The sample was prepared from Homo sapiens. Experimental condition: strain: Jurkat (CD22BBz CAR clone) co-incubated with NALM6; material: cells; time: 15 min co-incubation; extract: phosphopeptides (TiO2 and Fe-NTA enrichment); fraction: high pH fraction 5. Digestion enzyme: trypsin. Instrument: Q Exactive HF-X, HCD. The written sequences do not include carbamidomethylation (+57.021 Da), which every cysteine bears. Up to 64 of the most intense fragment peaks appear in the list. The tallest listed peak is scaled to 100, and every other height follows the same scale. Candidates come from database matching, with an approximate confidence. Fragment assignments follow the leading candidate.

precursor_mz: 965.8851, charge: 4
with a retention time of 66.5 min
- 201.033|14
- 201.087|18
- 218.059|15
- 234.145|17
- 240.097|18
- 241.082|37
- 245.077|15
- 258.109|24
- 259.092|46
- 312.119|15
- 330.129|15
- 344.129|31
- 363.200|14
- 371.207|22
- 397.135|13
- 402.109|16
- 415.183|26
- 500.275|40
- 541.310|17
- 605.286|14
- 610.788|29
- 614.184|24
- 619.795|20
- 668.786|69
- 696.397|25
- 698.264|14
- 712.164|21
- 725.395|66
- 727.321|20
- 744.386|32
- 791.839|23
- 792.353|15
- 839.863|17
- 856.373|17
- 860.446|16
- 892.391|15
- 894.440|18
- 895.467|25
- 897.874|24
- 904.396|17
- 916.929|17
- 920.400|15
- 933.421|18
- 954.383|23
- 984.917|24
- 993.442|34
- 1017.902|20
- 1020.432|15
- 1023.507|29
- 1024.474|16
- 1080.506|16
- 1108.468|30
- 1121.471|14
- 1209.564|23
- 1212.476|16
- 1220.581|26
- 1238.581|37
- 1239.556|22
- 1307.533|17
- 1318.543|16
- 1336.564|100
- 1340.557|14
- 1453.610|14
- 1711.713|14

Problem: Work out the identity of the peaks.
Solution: 234.15 y2; 371.21 y3; 541.31 y5; 725.40 y7; 363.20 y7++; 892.39 y8; 993.44 y9; 1108.47 y10; 1336.56 y12; 668.79 y12++; 897.87 y16++; 500.28 b4; 696.40 b6; 1121.47 b9; 1307.53 b11; 895.47 y9-H3PO4; 1238.58 y12-H3PO4; 1318.54 y12-H2O; 619.80 y12-H3PO4++; 1017.90 y18-NH3++; 1023.51 b9-H3PO4; 1080.51 b10-H3PO4; 1209.56 b11-H3PO4; 605.29 b11-H3PO4++; 1453.61 b13-H3PO4; 727.32 b13-H3PO4++; 791.84 b14-H3PO4++; 1711.71 b15-H3PO4; 856.37 b15-H3PO4++; 920.40 b16-H3PO4++; 984.92 b17-H3PO4++; 1020.43 b18-H3PO4++; 201.09 int EA; 240.10 int EQ-H2O; 241.08 int EE-H2O; 245.08 int ED; 258.11 int EQ; 259.09 int EE; 312.12 int EAE-H2O; 330.13 int EAE; 344.13 int PMD

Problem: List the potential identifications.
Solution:
1) IKEEPVS(+79.97)EEGEEDEEQEAEEEPMDTS(+79.97)PSGLHSK	secure, 98%

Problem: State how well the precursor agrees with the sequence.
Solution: By calculation the m/z is 965.8840, which means an error of +1.2 ppm.

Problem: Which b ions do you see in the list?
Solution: b4, b6, b9 and b11.

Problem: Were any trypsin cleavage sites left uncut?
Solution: n = 1; after K2.